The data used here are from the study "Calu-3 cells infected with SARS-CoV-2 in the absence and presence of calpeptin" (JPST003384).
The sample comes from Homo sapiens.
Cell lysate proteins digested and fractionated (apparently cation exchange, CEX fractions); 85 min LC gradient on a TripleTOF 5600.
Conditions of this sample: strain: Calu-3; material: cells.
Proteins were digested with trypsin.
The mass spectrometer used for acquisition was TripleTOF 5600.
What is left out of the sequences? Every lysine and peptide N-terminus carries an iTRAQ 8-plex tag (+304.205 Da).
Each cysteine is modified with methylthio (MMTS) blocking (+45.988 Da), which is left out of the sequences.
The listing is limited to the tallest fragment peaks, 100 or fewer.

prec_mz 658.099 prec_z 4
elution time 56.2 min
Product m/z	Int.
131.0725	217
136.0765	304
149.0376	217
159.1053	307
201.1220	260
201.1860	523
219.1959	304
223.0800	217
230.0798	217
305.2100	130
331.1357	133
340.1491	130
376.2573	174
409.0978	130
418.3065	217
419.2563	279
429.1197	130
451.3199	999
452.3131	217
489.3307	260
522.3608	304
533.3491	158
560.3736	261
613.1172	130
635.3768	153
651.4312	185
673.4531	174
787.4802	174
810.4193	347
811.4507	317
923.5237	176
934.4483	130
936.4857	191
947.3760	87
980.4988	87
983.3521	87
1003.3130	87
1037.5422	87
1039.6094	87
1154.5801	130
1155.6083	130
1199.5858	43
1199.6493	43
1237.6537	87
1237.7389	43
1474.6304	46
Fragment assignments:
  451.3199 y1 +K
  522.3608 y2 +A
  489.3307 b2 +AL
  560.3736 b3 +A
  673.4531 b4 +L
  936.4857 b6 +NC
  1154.5801 b8 +FA
  305.2100 intact tag
Candidate: ALALNCFAPINDQEGAEAK (fairly high)
Mods: only the fixed ones; Matched intensity: 27%; Protein: E3 ubiquitin-protein ligase UHRF1 (UHRF1, Q96T88); Taxon: Homo sapiens